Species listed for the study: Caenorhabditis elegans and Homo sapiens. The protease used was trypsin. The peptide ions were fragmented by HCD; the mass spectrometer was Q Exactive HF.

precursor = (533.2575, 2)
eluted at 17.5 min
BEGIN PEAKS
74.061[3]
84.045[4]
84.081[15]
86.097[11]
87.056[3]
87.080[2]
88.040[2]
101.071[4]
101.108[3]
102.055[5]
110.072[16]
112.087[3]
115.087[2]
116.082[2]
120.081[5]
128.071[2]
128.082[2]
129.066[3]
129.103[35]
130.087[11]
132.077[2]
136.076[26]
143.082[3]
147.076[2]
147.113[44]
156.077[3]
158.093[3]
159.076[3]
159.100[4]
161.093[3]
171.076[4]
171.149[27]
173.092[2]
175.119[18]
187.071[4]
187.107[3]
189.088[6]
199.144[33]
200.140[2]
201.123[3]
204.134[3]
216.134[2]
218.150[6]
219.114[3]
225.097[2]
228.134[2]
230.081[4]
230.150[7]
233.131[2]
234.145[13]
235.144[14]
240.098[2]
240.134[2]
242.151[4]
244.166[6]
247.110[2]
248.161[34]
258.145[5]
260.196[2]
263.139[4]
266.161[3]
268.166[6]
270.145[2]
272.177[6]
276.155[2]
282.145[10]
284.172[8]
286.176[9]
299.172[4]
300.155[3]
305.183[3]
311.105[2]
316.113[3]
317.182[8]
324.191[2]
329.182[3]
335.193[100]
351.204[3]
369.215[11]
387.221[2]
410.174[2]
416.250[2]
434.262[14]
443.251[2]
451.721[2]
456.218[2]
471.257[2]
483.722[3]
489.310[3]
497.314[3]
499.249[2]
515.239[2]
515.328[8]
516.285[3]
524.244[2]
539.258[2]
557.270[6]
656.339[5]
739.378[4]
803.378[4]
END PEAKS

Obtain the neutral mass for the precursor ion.
1064.500 Da, from (m/z − 1.00728) × 2.

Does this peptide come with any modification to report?
Yes. Modification entry: oxidation on M3.

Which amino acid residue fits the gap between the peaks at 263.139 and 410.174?
The match is methionine (M) with oxidation: gap 147.035, residue mass 147.035.

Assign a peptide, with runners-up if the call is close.
VYM[Oxidation]VTGDHK
Probability correct: 99%

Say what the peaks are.
147.113 y1; 129.103 y1-H2O; 136.076 Imm-Y; 110.072 Imm-H; 84.081 Imm-K-NH3; 235.144 a2; 130.087 y1-NH3; 284.172 y2; 557.270 y5; 656.339 y6; 258.145 VTG internal; 739.378 y7-CH4SO; 263.139 b2; 803.378 y7; 101.108 Imm-K; 74.061 Imm-T; 483.722 y8++; 266.161 y2-H2O; 410.174 b3; 88.040 Imm-D; 456.218 y4; 539.258 y5-H2O; 451.721 y8-CH4SO++; 524.244 precursor-H2O++; 240.134 VTG-H2O internal

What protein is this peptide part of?
Cation-transporting P-type ATPase N-terminal domain-containing protein (catp-3, O16331, Caenorhabditis elegans), residues 651 to 659 (shared; other genes: 1).